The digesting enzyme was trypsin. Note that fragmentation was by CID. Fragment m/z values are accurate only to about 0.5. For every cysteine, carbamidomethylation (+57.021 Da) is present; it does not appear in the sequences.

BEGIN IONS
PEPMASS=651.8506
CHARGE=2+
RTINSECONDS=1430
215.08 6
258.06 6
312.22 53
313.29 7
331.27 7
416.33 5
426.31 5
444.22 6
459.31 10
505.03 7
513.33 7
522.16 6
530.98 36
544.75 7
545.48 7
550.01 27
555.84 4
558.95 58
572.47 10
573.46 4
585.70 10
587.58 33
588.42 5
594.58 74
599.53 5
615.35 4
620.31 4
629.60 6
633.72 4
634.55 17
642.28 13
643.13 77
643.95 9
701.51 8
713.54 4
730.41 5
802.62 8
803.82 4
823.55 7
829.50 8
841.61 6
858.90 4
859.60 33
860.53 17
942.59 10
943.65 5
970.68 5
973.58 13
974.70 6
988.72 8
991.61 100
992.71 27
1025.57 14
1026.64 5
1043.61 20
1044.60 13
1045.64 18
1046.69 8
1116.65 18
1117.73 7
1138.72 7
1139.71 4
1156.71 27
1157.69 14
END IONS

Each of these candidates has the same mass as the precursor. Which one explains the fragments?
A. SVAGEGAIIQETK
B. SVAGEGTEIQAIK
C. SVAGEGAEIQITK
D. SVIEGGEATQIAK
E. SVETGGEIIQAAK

Candidate B, SVAGEGTEIQAIK.

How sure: firm, 99%
Peaks accounted for:
331.27	y3+
416.33	a5+
426.31	b5-H2O+
444.22	b5+
459.31	y4+
550.01	y11-H2O++
558.95	y11++
572.47	y5+
573.46	y5+ isotope
643.13	prec-H2O++
701.51	y6+
802.62	y7+
803.82	y7+ isotope
841.61	y8-H2O+
859.60	y8+
860.53	y8+ isotope
970.68	y9-H2O+
988.72	y9+
1025.57	b11-H2O+
1043.61	b11+
1044.60	b11+ isotope
1045.64	y10+
1046.69	y10+ isotope
1116.65	y11+
1117.73	y11+ isotope
1138.72	b12-H2O+
1156.71	b12+
1157.69	b12+ isotope